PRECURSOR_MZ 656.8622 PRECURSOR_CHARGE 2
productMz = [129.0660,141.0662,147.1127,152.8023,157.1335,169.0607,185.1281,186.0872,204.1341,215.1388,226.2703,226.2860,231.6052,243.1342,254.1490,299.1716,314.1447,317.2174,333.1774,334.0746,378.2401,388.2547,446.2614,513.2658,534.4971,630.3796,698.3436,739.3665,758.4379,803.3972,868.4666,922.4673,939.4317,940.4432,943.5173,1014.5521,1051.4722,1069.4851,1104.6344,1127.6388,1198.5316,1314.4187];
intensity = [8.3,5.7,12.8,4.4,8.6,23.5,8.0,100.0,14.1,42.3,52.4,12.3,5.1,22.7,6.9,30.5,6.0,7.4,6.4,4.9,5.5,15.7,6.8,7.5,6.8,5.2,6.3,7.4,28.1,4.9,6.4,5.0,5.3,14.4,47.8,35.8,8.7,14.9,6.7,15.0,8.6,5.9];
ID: GQLAGQGAELAAVK
P(correct): 0.99
Precursor mass error: -3.7 ppm | Share of listed intensity explained: 64% | Bonds covered: 8 of 13 | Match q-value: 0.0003 | Organism: Chlamydomonas reinhardtii | Order not fixed by the main ion series: G1-Q2, G5-Q6, G7-A8, E9-L10, A12-V13
Labelled peaks: b2 = 186.0872; y10 = 943.5173; int(EL-CO) = 215.1388; y11 = 1014.5521; b3 = 299.1716; y8 = 758.4379; b2-NH3 = 169.0607; int(EL) = 243.1342; y4 = 388.2547; y12 = 1127.6388; y1 = 147.1127; int(LA-CO) = 157.1335; int(AG) = 129.0660; int(LA) = 185.1281; y3 = 317.2174; int(AGQG) = 314.1447; y6 = 630.3796

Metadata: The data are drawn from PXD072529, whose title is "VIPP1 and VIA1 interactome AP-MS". Organisms in this study: Synechocystis sp. PCC 6803 and Chlamydomonas reinhardtii. Sample details: extract: co-immunoprecipitation eluate, in-gel trypsin digest. Peptides were produced with trypsin as the protease. Acquired with HCD fragmentation.